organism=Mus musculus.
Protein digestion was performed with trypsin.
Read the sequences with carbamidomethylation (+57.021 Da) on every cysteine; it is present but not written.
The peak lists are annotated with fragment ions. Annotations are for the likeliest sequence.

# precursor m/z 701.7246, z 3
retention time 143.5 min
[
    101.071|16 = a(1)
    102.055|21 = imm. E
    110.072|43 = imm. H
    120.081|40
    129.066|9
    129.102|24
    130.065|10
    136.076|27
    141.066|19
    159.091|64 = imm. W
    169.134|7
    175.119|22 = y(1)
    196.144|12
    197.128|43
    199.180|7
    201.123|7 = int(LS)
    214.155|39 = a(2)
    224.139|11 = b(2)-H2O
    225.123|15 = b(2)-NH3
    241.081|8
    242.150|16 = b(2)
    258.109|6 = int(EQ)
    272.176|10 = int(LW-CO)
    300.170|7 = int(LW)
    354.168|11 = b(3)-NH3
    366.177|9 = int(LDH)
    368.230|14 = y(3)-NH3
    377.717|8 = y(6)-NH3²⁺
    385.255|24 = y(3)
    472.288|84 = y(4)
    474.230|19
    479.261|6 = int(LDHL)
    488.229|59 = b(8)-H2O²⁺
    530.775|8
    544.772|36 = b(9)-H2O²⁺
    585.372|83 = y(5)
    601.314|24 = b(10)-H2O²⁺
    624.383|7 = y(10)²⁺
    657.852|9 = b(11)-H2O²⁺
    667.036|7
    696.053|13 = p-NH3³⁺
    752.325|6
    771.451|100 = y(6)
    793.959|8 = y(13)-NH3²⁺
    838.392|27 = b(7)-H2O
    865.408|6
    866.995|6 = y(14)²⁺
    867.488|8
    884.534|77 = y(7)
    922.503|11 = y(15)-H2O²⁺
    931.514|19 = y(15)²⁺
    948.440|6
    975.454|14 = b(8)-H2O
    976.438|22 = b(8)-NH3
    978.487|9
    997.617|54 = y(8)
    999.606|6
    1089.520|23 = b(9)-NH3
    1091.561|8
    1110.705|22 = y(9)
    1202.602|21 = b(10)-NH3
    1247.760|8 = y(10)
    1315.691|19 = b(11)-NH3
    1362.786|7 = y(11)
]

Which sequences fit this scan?
QLEEQLDHLLLWLSPIR, confident